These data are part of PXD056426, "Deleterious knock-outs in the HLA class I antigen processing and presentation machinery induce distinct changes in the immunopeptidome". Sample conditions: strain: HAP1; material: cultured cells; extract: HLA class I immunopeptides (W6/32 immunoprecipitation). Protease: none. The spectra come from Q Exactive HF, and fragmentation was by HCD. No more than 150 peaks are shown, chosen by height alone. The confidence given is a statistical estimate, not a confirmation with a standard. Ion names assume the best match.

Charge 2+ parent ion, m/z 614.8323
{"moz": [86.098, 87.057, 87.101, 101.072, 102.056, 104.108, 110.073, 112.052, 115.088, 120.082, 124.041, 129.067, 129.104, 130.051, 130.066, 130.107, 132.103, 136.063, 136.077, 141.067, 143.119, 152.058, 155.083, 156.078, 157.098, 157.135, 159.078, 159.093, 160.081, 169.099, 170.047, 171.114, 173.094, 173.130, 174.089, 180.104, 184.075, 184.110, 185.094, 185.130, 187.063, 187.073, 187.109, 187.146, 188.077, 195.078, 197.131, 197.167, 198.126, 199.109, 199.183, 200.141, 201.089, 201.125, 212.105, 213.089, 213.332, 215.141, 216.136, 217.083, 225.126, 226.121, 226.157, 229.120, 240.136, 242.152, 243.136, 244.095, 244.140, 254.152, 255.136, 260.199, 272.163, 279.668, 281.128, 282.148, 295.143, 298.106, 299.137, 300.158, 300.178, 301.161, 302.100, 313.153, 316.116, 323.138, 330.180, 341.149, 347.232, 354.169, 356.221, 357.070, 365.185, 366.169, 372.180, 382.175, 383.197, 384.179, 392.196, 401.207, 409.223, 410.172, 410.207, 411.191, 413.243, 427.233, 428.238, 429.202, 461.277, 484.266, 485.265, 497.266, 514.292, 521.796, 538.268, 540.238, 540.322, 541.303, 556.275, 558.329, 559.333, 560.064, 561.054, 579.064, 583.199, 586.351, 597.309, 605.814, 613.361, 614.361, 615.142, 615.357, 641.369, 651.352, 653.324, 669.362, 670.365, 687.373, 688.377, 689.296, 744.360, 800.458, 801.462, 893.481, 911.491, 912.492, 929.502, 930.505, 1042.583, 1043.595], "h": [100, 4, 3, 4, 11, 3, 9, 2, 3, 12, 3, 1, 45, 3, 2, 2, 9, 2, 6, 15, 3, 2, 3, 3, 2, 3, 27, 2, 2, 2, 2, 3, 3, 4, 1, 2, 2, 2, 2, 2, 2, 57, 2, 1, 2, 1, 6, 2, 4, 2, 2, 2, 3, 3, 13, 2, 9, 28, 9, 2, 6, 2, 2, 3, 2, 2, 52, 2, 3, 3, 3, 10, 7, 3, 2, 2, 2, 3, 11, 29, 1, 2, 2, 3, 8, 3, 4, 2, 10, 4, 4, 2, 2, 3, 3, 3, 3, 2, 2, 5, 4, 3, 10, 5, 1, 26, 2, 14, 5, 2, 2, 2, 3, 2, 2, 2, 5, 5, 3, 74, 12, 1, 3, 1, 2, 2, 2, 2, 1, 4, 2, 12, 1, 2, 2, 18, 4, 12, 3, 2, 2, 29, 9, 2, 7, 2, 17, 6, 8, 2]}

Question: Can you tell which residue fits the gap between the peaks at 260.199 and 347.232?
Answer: With a residue mass of 87.032, serine (S) matches the gap of 87.033.

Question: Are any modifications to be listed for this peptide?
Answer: No, nothing to report.

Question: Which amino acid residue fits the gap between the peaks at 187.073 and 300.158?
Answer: The spacing of 113.085 matches leucine or isoleucine (L/I), whose residue mass is 113.084.

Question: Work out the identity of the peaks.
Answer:
y1 132.103
y2 260.199
y3 347.232
y4 461.277
y5 558.329
y5^2 279.668
y6 687.373
y7 800.458
y8 929.502
y9 1042.583
y9^2 521.796
b2 187.073
b3 300.158
b4 429.202
y5-H2O 540.322
y5-NH3 541.303
y6-H2O 669.362
y8-H2O 911.491
b3-H2O 282.148
b4-H2O 411.191
b6-H2O 653.324
a2 159.078
a3 272.163
a4 401.207
internal-PN-CO 184.110
internal-SK-H2O 198.126
internal-PN 212.105
internal-EL-CO 215.141
internal-SK 216.136
internal-EL-H2O 225.126
internal-EL 243.136
internal-PNS-H2O 281.128
internal-PNS 299.137
internal-EPN-H2O 323.138
internal-NSK 330.180
internal-EPN 341.149
internal-ELE-H2O 354.169
internal-LEL 356.221
internal-ELE 372.180
internal-PNSK 427.233
internal-ELEL 485.265
imm(L/I) 86.098
imm(N) 87.057
imm(E) 102.056
imm(L/I) 13C 87.101
a2 13C 160.081
b2 13C 188.077
internal-EL 13C 244.140
b3 13C 301.161
internal-PNSK 13C 428.238
y5 13C 559.333
y6-H2O 13C 670.365
y6 13C 688.377
y7 13C 801.462
y8-H2O 13C 912.492
y8 13C 930.505
y9 13C 1043.595

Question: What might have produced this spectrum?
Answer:
1) GELELEPNSKL (prob. 0.99)

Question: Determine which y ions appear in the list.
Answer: y1, y2, y3, y4, y5, y6, y7, y8 and y9.